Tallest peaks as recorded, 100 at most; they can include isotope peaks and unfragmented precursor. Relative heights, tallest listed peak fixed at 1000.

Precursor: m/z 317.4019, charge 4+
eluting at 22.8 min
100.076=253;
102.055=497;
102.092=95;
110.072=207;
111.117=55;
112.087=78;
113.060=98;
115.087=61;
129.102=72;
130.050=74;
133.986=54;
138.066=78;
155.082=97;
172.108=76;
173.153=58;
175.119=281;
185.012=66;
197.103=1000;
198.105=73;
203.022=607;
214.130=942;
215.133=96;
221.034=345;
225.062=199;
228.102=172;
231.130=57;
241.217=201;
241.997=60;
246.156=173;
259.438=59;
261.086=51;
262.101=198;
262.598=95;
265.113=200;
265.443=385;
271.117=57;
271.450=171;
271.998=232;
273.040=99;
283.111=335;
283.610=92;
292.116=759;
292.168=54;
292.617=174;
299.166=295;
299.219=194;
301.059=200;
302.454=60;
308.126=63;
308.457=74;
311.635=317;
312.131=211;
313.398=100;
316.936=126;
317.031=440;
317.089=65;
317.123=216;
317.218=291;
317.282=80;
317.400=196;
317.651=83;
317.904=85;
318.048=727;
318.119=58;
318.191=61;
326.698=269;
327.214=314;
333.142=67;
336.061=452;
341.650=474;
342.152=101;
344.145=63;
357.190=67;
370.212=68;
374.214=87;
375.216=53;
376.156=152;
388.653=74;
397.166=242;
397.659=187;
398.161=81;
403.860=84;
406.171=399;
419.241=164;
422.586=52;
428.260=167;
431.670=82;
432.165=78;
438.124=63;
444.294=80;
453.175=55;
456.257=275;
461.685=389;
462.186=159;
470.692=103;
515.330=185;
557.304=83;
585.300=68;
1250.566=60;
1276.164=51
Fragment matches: no assignments
Sequence: unknown
Precursor neutral mass: 1265.578 Da

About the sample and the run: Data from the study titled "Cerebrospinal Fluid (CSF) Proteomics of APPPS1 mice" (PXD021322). The analysed material came from Mus musculus. Recorded for this sample: material: cerebrospinal fluid; time: adult. The protease used was trypsin. Fragmentation: HCD; instrument: Q Exactive.